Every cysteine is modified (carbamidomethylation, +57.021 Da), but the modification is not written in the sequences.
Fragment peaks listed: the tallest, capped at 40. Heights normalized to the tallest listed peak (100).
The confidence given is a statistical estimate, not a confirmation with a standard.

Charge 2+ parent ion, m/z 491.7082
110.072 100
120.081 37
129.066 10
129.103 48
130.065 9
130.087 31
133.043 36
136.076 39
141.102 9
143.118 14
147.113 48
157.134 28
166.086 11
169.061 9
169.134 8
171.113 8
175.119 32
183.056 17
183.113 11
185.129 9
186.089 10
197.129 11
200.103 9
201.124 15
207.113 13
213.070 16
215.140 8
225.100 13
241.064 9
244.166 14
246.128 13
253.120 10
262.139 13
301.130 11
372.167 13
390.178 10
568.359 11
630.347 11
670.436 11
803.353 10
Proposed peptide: CPATYHSF
Certainty: 30%
Next best: none of these, probability 70%
Observed mass: 981.402 Da
Fragment matches: [(110.072, "Imm-H"), (120.081, "Imm-F"), (133.043, "a(1)"), (136.076, "Imm-Y"), (166.086, "y(1)"), (253.120, "y(2)"), (301.130, "a(3)"), (372.167, "y(3)-18"), (390.178, "y(3)")]

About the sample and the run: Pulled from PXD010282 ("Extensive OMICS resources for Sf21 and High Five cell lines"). Organisms in this study: Spodoptera frugiperda and Trichoplusia ni. Recorded for this sample: strain: Sf21; material: cells; extract: tryptic peptides, high pH reversed-phase prefractionated; method: MaxQuant Andromeda peak list, HCD FTMS. Protein digestion was performed with trypsin. Fragment m/z values are singly charged equivalents where a charge could be assigned, and as recorded otherwise.